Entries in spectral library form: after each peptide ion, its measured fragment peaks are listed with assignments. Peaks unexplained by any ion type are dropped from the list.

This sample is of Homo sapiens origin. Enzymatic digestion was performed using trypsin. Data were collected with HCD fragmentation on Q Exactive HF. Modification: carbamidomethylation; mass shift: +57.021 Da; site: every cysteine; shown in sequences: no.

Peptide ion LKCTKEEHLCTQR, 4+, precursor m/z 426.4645
133.044/16.5% "imm C(cam)"|175.120/40.8% "y1"|303.180/6.6% "y2"
339.175/6.5% "y5(2+)"|404.228/44.2% "y3"|407.702/22.4% "y6(2+)"
487.891/29.6% "y11(3+)"|513.758/26.2% "b8(2+)"|527.745/5.6% "y8-H2O(2+)"
530.592/62.6% "y12(3+)"|564.258/100.0% "y4"|600.797/16.2% "y9(2+)"
651.319/21.2% "y10(2+)"|651.820/27.0% "y10(2+) 13C"|677.342/48.0% "y5"
731.336/40.5% "y11(2+)"|814.401/15.6% "y6"|943.444/6.6% "y7"
Confidence: 99%

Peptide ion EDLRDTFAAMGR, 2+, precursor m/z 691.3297
102.055/4.8% "a1"|104.053/4.2% "imm M"|112.087/3.9% "imm R-NH3"
120.081/4.7% "imm F"|158.092/4.5% "y1-NH3"|175.119/10.7% "y1"
215.113/3.5% "y2-NH3"|232.139/2.4% "y2"|245.077/2.6% "b2"
346.155/2.5% "y3-NH3"|434.218/2.4% "y4"|505.256/3.3% "y5"
569.295/100.0% "y10(2+)"|626.809/4.0% "y11(2+)"|629.288/2.7% "b5"
652.325/3.4% "y6"|682.325/12.0% "p-H2O(2+)"|735.368/3.7% "y7-H2O"
753.372/6.1% "y7"|868.400/6.7% "y8"|1007.474/2.7% "y9-NH3"
1019.479/3.5% "b9"
Confidence: 99%

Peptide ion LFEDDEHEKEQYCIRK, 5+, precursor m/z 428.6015
233.164/56.6% "a2"|303.213/25.8% "y2"|416.305/41.4% "y3"
425.717/32.6% "y6-NH3(2+)"|430.223/23.4% "internal CIR"|464.237/39.4% "y10(3+)"
464.567/39.4% "y10(3+) 13C"|490.233/20.6% "y7-NH3(2+)"|507.244/25.9% "y11(3+)"
545.592/25.3% "y12(3+)"|576.329/100.0% "y4"|583.933/63.1% "y13(3+)"
584.267/93.1% "y13(3+) 13C"|618.814/27.6% "y9-NH3(2+)"|626.951/46.2% "y14(3+)"
695.849/47.9% "y10(2+)"|739.389/87.5% "y5"|867.453/33.7% "y6"
996.495/21.8% "y7"
Confidence: 99%

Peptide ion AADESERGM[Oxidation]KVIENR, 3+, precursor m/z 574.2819
143.082/60.4% "b2"|175.119/21.4% "y1"|217.082/6.5% "internal ES"
245.076/7.0% "internal DE"|258.109/23.6% "b3"|272.137/5.3% "y2-NH3"
289.161/38.9% "y2"|418.205/16.4% "y3"|488.580/5.5% "y12(3+)"
531.289/42.3% "y4"|550.602/6.4% "y14(3+)"|552.952/15.3% "p-CH4SO(3+)"
553.284/20.5% "p-CH4SO(3+) 13C"|559.809/6.6% "y9(2+)"|630.358/23.4% "y5"
635.846/38.4% "y11-CH4SO(2+)"|667.844/40.1% "y11(2+)"|700.368/38.0% "y12-CH4SO(2+)"
723.364/7.2% "y12-H2O(2+)"|732.369/37.6% "y12(2+)"|757.881/100.0% "y13-CH4SO(2+)"
781.366/5.1% "y13-NH3(2+)"|781.874/6.7% "y13-NH3(2+) 13C"|789.880/79.8% "y13(2+)"
793.403/27.5% "y14-CH4SO(2+)"|825.402/17.9% "y14(2+)"|825.898/21.7% "y14(2+) 13C"
Confidence: 99%

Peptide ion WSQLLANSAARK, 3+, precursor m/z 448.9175
101.071/34.9% "imm Q"|112.088/8.5% "imm R-NH3"|129.102/100.0% "y1-H2O"
130.087/14.8% "y1-NH3"|147.113/22.6% "y1"|159.092/86.8% "imm W"
374.253/11.8% "y3"|385.151/9.9% "b3-NH3"|445.289/17.7% "y4"
498.237/14.0% "b4-NH3"|532.323/21.4% "y5"|646.364/26.8% "y6"
700.370/12.1% "y7-NH3"|717.401/32.0% "y7"|830.489/16.2% "y8"
943.566/9.0% "y9"
Confidence: 99%